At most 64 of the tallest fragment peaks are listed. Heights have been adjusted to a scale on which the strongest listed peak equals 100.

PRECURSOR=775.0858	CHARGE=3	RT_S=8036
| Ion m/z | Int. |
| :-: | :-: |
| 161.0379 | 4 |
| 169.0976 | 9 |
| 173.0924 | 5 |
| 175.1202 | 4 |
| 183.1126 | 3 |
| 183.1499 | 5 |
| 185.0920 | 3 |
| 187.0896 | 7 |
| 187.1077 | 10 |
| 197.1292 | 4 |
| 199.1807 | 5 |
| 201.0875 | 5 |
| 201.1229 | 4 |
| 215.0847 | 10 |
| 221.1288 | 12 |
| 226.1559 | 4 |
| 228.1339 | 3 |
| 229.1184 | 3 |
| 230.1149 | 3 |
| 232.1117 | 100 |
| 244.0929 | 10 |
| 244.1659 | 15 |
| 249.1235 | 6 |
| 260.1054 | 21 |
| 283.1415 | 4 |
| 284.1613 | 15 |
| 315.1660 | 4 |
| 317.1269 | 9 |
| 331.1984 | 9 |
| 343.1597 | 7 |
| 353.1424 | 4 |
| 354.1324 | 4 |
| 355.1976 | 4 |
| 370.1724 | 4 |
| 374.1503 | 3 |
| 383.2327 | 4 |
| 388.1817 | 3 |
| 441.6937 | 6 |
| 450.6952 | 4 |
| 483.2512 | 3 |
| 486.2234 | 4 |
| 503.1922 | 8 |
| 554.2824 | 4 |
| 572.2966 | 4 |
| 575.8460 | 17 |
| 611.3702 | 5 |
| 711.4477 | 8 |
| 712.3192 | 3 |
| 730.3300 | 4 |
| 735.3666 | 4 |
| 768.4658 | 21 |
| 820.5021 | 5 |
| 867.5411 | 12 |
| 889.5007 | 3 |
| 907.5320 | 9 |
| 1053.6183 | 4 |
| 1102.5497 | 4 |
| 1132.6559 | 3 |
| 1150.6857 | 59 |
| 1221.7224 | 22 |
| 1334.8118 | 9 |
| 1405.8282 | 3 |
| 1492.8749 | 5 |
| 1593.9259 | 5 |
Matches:
* C[+57.0215]VGGEVGATSALAPK[+58.0055]VGPLGLSPK: moderate
Neutral mass: 2322.236 Da
Matched peaks:
- 232.1117: a2
- 1150.6857: y11
- 1221.7224: y12
- 260.1054: b2
- 768.4658: y8
- 575.8460: y11++
- 284.1613: int PK[+58.0055]
- 244.1659: y2
- 867.5411: y9
- 244.0929: int GGE
- 1334.8118: y13
- 331.1984: y3
- 169.0976: int AP
- 317.1269: b3
- 711.4477: y7
- 503.1922: b5
- 343.1597: int VGGE
- 173.0924: int AT
- 1492.8749: y15
- 611.3702: y12++
- 1593.9259: y16
- 383.2327: int PK[+58.0055]V
- 201.1229: int LS
- 226.1559: y2-H2O
- 355.1976: int APK[+58.0055]
- 1053.6183: y10
- 730.3300: b8
- 183.1126: int LS-H2O
- 712.3192: b8-H2O
- 229.1184: int EV
- 374.1503: b4
- 228.1339: int VGA
- 230.1149: int GAT
- 185.0920: int SP
- 1132.6559: y11-H2O
- 1405.8282: y14

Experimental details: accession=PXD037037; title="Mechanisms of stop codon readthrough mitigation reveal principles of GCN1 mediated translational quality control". The study's record names Caenorhabditis elegans and Homo sapiens. Proteolysis was carried out with trypsin. Acquired on Q Exactive HF with HCD.